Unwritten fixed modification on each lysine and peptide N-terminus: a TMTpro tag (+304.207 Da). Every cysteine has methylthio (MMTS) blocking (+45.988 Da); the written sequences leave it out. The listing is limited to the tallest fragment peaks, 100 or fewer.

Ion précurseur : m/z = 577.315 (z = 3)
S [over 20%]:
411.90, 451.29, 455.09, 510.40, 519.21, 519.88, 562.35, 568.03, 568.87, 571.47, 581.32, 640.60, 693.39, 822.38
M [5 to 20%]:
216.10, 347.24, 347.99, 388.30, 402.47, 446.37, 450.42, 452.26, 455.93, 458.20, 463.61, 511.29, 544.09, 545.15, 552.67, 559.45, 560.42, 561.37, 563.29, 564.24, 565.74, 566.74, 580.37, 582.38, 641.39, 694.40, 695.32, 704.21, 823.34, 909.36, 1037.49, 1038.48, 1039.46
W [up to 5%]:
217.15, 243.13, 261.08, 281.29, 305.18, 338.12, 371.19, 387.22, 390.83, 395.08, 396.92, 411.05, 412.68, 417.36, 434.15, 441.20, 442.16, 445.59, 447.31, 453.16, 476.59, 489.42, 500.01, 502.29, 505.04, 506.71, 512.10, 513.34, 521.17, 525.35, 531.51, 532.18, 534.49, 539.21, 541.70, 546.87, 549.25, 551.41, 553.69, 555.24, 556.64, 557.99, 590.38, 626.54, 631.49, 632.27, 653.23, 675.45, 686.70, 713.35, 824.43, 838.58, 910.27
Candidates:
- EQMESQLEK - confident, 99%
Mods: only the fixed ones | Elemental formula: C61[13C]14H126N14[15N]4O25S | Explained intensity: 51%
Interpreted peaks:
451.29 → y1+
640.60 → b8++
562.35 → b2+
411.90 → b4++
519.21 → b6++ or y6++
510.40 → b6-H2O++ or y6-H2O++
455.09 → y5++ or b5++
693.39 → y3+ or b3+
822.38 → b4+
571.47 → parent-H2O+++
1037.49 → b6+ or y6+
452.26 → y1+ M+1
580.37 → y2+
347.24 → y3++ or b3++
446.37 → b5-H2O++ or y5-NH3++
909.36 → b5+
910.27 → b5+ M+1
434.15 → b1+

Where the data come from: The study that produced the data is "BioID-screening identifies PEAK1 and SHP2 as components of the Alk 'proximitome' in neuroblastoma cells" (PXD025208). Sample from Homo sapiens. The protease used was trypsin. These are CID spectra acquired on Orbitrap Fusion Lumos. Fragment tolerance: 0.5 m/z.